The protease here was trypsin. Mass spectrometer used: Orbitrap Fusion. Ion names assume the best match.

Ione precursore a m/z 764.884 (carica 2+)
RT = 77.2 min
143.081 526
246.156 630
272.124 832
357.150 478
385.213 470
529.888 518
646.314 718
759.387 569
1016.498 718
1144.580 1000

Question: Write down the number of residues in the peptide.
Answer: It contains 14 residues.

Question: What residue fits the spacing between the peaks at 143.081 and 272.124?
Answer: The peaks are 129.043 apart, matching glutamate (E) with residue mass 129.043.

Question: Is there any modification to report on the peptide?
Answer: Nope.

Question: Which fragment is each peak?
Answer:
y2 +AR: 246.156
y6: 646.314
y7 +L: 759.387
y9 +EQ: 1016.498
b2 +AA: 143.081
b3 +E: 272.124
b4 +L: 385.213

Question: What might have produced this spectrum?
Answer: AAELQEQLAEAEAR
Conf.: confident, 99%

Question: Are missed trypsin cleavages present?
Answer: None present.